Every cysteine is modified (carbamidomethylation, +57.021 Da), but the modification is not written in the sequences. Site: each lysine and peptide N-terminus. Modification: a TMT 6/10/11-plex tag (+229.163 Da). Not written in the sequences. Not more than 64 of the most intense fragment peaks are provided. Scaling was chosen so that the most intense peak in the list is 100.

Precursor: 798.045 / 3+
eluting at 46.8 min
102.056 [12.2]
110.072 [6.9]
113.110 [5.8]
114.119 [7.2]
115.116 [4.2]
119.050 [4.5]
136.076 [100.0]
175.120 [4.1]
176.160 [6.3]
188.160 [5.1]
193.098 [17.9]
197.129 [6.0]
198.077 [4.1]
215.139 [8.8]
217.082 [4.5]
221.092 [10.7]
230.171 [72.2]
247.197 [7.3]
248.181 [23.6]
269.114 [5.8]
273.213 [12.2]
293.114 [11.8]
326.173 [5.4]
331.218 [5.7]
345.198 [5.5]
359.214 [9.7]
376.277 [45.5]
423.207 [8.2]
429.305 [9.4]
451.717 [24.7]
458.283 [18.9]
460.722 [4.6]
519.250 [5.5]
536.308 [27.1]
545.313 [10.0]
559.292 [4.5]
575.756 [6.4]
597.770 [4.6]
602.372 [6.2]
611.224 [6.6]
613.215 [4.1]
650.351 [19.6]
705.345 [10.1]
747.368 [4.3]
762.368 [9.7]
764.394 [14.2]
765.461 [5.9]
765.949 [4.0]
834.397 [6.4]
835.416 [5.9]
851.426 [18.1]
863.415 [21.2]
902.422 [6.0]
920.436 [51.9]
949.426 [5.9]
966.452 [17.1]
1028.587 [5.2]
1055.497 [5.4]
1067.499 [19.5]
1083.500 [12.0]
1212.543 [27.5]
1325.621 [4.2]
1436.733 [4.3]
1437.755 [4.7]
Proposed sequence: EVSCGTGYELTDSNNCK
Assignment confidence: very high, 99%
Backbone bonds with an ion: 16 of 16; Protein match: Fibulin-1 (FBLN1, A0A669EUS3); Position in protein: 224-240; Species: Oreochromis niloticus; Observed mass: 2391.113 Da
Peak labels: 102.056 = E immonium, 136.076 = Y immonium, 193.098 = internal GY-28, 197.129 = internal LT-18, 215.139 = internal LT, 217.082 = internal TD, 221.092 = internal GY, 230.171 = cleaved tag, 293.114 = internal YE, 331.218 = a1, 359.214 = b1, 376.277 = y1, 458.283 = b2, 536.308 = y2, 545.313 = b3, 650.351 = y3, 705.345 = b4, 747.368 = y4-17, 762.368 = b5, 764.394 = y4, 834.397 = y5-17, 835.416 = a6, 851.426 = y5, 863.415 = b6, 902.422 = b7-18, 920.436 = b7, 949.426 = y6-17, 966.452 = y6, 1067.499 = y7, 1083.500 = b8, 1212.543 = b9, 1325.621 = b10

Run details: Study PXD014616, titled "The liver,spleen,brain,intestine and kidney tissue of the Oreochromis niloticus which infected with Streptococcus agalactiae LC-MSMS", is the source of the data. Sample: Oreochromis niloticus niloticus. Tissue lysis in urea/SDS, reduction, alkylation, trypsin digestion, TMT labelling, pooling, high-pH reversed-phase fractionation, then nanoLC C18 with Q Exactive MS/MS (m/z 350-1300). Recorded for this sample: fraction: 5. The digesting enzyme was trypsin. These are HCD spectra acquired on Q Exactive.